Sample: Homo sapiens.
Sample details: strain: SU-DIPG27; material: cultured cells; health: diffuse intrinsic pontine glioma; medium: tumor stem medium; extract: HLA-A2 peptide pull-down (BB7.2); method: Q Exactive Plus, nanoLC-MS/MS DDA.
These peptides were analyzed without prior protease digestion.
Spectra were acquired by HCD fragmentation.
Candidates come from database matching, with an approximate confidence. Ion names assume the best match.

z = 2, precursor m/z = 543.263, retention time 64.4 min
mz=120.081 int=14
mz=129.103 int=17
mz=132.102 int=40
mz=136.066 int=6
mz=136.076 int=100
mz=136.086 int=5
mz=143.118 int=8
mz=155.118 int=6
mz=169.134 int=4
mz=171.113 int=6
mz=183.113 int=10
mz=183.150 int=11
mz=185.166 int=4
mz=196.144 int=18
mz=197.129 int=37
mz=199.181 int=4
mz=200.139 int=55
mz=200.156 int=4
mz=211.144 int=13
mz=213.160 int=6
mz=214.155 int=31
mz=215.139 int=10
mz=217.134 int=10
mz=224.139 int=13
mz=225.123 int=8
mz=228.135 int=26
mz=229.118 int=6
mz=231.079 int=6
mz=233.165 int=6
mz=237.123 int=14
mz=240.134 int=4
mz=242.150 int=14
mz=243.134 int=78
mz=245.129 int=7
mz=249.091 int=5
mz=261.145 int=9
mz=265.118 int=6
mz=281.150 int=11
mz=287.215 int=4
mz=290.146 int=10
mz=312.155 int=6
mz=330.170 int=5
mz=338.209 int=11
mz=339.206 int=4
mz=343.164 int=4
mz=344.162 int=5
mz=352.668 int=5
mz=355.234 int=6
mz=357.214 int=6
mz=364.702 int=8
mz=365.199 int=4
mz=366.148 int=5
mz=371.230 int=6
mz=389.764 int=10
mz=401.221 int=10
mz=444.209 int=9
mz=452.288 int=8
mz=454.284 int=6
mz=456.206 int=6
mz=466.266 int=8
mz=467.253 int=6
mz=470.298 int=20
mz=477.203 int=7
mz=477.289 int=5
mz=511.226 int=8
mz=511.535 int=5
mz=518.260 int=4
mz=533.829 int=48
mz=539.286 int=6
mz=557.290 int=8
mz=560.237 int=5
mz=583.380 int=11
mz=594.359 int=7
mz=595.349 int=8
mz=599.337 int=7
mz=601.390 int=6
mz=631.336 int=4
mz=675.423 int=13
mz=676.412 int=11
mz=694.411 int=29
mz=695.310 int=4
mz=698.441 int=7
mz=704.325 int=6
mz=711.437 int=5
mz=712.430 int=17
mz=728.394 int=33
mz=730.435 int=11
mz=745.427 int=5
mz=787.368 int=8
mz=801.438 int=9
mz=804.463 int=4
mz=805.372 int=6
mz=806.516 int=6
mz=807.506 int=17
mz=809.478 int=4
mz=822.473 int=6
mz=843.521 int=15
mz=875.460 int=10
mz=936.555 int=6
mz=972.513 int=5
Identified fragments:
y(2) +YV 281.150
b(2) +NL 228.135
b(3) +D 343.164
b(4) +T 444.209
b(5) +L 557.290
b(6) +M(+15.99) 704.325
b(7) +T 805.372
y(4)-H2O 511.226
b(5)-H2O 539.286
b(7)-H2O 787.368
a(2) 200.139
int. DTLM(+15.99) 477.203
Imm-Y 136.076
Best match: NLDTLM(+15.99)TYV
Chance of being right: 0.99
PTMs: oxidation on M6 | Elemental formula: C47H76N10O17S | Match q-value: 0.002 | Organism: Homo sapiens | Measured neutral mass: 1084.511 Da | Stretches of unproven order: N1-L2, Y8-V9